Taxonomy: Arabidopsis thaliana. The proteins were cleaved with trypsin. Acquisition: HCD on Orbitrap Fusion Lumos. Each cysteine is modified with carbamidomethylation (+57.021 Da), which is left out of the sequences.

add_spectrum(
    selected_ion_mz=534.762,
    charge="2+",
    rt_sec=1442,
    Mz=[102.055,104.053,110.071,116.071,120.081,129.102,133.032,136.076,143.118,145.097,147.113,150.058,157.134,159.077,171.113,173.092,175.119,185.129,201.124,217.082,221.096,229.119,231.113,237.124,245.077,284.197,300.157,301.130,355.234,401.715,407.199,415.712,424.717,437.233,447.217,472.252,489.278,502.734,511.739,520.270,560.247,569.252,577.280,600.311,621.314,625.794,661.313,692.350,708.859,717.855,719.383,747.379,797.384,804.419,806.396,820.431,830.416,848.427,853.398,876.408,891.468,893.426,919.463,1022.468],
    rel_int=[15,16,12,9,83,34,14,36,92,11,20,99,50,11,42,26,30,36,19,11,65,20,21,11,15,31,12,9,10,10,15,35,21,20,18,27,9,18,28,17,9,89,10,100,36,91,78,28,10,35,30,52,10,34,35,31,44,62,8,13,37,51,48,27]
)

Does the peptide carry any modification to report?
No modification to report.

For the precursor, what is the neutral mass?
The neutral mass is 1067.509 Da, from (m/z − 1.00728) × 2.

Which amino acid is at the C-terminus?
Methionine, written M.

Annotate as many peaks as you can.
[(600.311, "b5"), (150.058, "y1"), (120.081, "immonium F"), (221.096, "y2"), (848.427, "b7"), (747.379, "b6"), (919.463, "b8"), (830.416, "b7-H2O"), (891.468, "a8"), (415.712, "b7-H2O^2+"), (820.431, "a7"), (719.383, "a6"), (472.252, "b4"), (424.717, "b7^2+"), (104.053, "immonium M"), (102.055, "immonium E")]

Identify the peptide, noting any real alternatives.
- RVSEQFTAM [confident, 99%]

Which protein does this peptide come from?
Tubulin beta-4 chain (TUBB4, P24636), residues 380 to 388 (other genes whose proteins hold it: 15).

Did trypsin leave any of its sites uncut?
1: after R1.

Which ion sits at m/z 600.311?
Ion b5 is the peak at m/z 600.311: the first 5 residues (RVSEQ), charge 1+.